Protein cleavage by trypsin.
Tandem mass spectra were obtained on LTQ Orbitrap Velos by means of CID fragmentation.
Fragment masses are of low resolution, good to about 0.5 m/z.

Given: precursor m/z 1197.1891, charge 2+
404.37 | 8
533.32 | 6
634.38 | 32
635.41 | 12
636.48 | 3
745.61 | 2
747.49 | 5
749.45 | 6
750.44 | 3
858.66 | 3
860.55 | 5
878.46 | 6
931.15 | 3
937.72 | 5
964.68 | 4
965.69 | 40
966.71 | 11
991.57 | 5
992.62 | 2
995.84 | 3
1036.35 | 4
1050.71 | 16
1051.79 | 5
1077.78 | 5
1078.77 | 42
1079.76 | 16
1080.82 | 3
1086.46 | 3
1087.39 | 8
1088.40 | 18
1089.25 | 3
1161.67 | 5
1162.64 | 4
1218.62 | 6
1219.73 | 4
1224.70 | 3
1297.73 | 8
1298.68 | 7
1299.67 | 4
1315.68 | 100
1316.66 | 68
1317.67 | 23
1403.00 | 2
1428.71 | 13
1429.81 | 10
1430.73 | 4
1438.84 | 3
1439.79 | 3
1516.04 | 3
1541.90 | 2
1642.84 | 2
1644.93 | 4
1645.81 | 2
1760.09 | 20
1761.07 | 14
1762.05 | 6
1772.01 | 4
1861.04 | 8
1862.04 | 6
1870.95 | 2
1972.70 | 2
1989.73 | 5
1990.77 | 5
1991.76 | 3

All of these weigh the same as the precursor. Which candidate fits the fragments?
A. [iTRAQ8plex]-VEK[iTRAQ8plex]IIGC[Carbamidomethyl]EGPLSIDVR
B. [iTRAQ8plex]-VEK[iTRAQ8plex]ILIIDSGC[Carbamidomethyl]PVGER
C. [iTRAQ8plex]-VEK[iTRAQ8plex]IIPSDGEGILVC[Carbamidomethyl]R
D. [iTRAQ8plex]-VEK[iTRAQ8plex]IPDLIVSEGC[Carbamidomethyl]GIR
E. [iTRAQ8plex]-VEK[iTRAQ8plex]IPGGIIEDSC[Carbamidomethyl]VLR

Best fit: E

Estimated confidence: confident, 99%
Fragment matches:
b1: 404.37
b2: 533.32
y5: 634.38
y5 iso1: 635.41
y6: 749.45
y6 iso1: 750.44
y7-H2O: 860.55
y7: 878.46
y14^2+: 931.15
a3: 937.72
b3: 965.69
b3 iso1: 966.71
y8: 991.57
y8 iso1: 992.62
a4: 1050.71
b4: 1078.77
b4 iso1: 1079.76
y10: 1161.67
y10 iso1: 1162.64
y11: 1218.62
y11 iso1: 1219.73
y12-H2O: 1297.73
y12: 1315.68
y12 iso1: 1316.66
b8: 1403.00
y13: 1428.71
y13 iso1: 1429.81
b9: 1516.04
b10: 1644.93
b10 iso1: 1645.81
b11: 1760.09
b11 iso1: 1761.07
y14: 1861.04
y14 iso1: 1862.04